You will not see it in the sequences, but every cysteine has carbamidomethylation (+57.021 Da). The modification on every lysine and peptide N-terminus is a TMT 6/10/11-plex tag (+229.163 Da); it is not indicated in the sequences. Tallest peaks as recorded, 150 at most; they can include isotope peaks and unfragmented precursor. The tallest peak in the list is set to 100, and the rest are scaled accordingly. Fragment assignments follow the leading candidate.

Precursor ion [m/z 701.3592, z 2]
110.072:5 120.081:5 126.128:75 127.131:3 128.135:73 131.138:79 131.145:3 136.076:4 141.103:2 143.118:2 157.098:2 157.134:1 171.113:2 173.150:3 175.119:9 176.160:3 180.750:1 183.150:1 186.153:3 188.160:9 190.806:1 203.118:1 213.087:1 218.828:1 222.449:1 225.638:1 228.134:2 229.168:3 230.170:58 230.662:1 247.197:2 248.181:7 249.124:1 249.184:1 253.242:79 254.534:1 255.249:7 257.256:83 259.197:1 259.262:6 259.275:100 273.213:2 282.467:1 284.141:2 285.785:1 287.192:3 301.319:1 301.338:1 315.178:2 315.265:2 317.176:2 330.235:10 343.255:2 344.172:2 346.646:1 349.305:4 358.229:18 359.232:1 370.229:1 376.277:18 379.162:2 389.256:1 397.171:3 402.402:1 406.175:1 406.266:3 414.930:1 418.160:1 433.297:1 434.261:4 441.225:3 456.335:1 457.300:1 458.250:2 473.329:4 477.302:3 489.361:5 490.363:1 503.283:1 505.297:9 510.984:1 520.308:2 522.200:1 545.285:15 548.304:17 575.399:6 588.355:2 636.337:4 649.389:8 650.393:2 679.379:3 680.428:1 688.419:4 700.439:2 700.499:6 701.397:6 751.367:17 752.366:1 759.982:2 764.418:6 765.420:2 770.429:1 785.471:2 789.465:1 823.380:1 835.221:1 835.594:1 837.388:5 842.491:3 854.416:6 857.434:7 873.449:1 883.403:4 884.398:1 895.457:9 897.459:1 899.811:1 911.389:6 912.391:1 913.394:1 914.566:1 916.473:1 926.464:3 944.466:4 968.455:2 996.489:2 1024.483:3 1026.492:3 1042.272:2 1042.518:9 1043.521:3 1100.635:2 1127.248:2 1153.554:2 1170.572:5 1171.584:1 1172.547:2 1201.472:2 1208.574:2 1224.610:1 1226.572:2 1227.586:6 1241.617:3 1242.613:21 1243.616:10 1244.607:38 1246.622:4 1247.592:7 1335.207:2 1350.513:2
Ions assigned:
* 175.119 = y1 +R
* 458.250 = y3 +PW
* 545.285 = y4 +S
* 854.416 = y7 +PPD
* 968.455 = y8 +N
* 287.192 = b1 +G
* 434.261 = b2 +F
* 548.304 = b3 +N
* 857.434 = b6 +PPD
* 944.466 = b7 +S
* 1227.586 = b9 +PW
* 344.172 = y2-NH3
* 441.225 = y3-NH3
* 837.388 = y7-NH3
* 926.464 = b7-H2O
* 1024.483 = b8-NH3
* 259.197 = a1
* 406.266 = a2
* 520.308 = a3
* 916.473 = a7
* 120.081 = immonium F
* 230.170 = tag ion
* 126.128 = reporter
* 127.131 = reporter
* 128.135 = reporter
* 131.138 = reporter
* 131.145 = reporter
Peptide matches:
  GFNPPDSPWR	90%
Mods: only the fixed ones; Molecular formula: C62[13C]4H93N16[15N]O17; Calculated mass: 1400.7040 Da; Share of listed intensity explained: 37%; Species: Mytilus galloprovincialis; Observed mass: 1400.704 Da; Order taken from the database: P4-D6, P8-W9

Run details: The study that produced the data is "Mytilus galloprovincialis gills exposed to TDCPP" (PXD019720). Taxon: Mytilus galloprovincialis. Conditions of this sample: run type: fraction series; material: gills; mixed conditions: control, solvent control (acetone) and TDCPP 10 µg/L at 7 and 28 days; extract: high pH reversed-phase peptide fraction; fraction: fraction 6. The proteins had been digested by trypsin. Data acquired on LTQ Orbitrap Elite.